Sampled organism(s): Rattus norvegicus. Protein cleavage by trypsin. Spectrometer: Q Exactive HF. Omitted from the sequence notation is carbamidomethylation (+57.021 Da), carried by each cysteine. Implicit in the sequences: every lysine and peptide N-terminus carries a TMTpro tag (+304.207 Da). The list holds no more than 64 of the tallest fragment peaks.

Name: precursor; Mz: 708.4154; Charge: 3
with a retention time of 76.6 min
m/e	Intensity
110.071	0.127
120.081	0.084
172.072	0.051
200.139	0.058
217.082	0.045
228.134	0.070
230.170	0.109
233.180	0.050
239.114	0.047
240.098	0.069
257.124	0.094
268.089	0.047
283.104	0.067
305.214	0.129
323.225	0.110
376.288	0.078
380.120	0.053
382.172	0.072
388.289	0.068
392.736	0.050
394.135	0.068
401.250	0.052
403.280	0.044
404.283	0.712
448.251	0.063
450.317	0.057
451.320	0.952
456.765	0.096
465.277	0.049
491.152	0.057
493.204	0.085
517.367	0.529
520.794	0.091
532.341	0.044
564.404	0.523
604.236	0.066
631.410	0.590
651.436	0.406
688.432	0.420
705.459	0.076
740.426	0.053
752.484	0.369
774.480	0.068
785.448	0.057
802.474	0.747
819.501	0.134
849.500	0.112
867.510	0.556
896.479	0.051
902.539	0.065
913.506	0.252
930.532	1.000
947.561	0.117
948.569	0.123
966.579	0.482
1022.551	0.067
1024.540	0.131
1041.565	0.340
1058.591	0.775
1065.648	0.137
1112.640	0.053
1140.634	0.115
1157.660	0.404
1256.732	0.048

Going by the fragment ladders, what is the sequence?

The precursor sits at m/z 708.4154 with charge 3+, so the neutral mass is 2122.224 Da.

For the y series, read from the C-terminus and start from water plus a proton (19.018):
y1 451.320: +432.302 = K(+304.21)
y2 564.404: +113.084 = L/I
y3 651.436: +87.032 = S
y4 752.484: +101.048 = T
y5 867.510: +115.026 = D
y6 966.579: +99.069 = V
y7 1065.648: +99.069 = V
Difference between MH+ and the last y ion: 1057.58 = an unread stretch

Series: b; read from: N-terminus; start: a proton (1.007):
b1 404.283: +403.276 = V with the terminal +304.21
b2 517.367: +113.084 = L/I
b3 631.410: +114.043 = N
b4 688.432: +57.022 = G
b5 802.474: +114.042 = N
b6 930.532: +128.058 = Q
b7 1058.591: +128.059 = Q
b8 1157.660: +99.069 = V
b9 1256.732: +99.072 = V

We match the spectrum to VLNGNQQVVDTSLK, calculated mass 2122.224 Da. Telling L from I takes more than these masses.

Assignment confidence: high, 99%
Explained peaks:
- internal-NG, 172.072
- internal-LN-CO, 200.139
- internal-DT, 217.082
- internal-LN, 228.134
- internal-QQ, 257.124
- tag ion, 305.214
- a1, 376.288
- b1, 404.283
- y1, 451.320
- b2, 517.367
- y2, 564.404
- b3, 631.410
- y3, 651.436
- b4, 688.432
- y4, 752.484
- a5, 774.480
- b5-NH3, 785.448
- b5, 802.474
- y5-H2O, 849.500
- y5, 867.510
- a6, 902.539
- b6-NH3, 913.506
- b6, 930.532
- y6-H2O, 948.569
- y6, 966.579
- b7-NH3, 1041.565
- b7, 1058.591
- y7, 1065.648
- b8-NH3, 1140.634
- b8, 1157.660
- b9, 1256.732